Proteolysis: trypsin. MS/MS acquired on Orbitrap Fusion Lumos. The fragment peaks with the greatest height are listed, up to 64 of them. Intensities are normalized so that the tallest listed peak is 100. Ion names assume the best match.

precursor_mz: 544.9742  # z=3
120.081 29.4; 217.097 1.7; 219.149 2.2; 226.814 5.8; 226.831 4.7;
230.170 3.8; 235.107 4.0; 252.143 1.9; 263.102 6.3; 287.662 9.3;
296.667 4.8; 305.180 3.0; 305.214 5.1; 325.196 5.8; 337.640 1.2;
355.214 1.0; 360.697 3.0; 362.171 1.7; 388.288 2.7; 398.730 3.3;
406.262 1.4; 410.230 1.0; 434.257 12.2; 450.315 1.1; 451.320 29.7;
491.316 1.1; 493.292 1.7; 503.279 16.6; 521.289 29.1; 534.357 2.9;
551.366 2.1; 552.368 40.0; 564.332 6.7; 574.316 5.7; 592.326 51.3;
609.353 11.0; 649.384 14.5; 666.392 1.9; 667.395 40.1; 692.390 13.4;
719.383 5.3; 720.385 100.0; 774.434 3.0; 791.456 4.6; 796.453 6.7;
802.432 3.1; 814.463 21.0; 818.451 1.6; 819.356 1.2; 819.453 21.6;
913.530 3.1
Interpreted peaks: 451.320 y1 +K[TMTpro]; 552.368 y2 +T; 667.395 y3 +D; 814.463 y4 +F; 913.530 y5 +V; 434.257 b1 +[TMTpro]-E; 521.289 b2 +S; 592.326 b3 +A; 720.385 b4 +Q; 819.453 b5 +V; 534.357 y2-H2O; 649.384 y3-H2O; 325.196 y3-H2O^2; 796.453 y4-H2O; 398.730 y4-H2O^2; 503.279 b2-H2O; 574.316 b3-H2O; 802.432 b5-NH3; 406.262 a1; 493.292 a2; 564.332 a3; 692.390 a4; 791.456 a5; 235.107 int FD-CO; 263.102 int FD; 362.171 int VFD; 120.081 Imm-F; 305.214 tag ion
Putative IDs:
* [TMTpro]-ESAQVFDTK[TMTpro]	99%
Modifications: a TMTpro tag on the N-terminus and a TMTpro tag on K9 | Formula: C60[13C]14H119N13[15N]4O23 | Calculated mass: 1631.9016 Da | Bonds covered: 8 of 8 | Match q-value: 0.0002 | Residues whose order the peaks leave open: none